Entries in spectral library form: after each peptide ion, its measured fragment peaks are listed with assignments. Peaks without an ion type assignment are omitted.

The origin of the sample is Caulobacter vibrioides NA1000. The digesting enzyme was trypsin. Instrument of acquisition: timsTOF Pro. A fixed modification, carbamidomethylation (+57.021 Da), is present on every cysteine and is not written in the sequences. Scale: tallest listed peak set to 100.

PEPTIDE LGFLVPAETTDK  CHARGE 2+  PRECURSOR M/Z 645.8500
233.1631	3	internal FL-CO
261.1596	2	internal FL
298.1373	2	internal PAE
318.1801	23	b3
360.2277	2	internal FLV
399.1884	2	internal PAET
403.2706	12	a4
417.2475	8	internal GFLV
431.2648	12	b4
464.2354	5	y4
500.2374	2	internal PAETT
502.3374	7	a5
530.3331	5	b5
575.2693	1	y5-H2O
593.2750	3	y5
615.2604	6	internal PAETTD
636.8396	1	prec-H2O²⁺
664.3151	6	y6
743.3536	3	y7-H2O
761.3660	100	y7
860.4341	23	y8
973.5180	8	y9
1120.5912	2	y10
1177.6088	2	y11
Certainty: 0.99

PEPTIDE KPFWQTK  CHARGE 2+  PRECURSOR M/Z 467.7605
208.1411	13	b2-H2O
230.1493	13	y2-H2O
358.2086	11	y3-H2O
359.1933	49	y3-NH3
416.1960	22	internal WQT
431.2072	49	internal PFW
462.2118	28	internal FWQ
562.3013	65	y4
687.3610	11	b5
691.3444	13	y5-H2O
709.3654	100	y5
806.4198	60	y6
Certainty: 0.99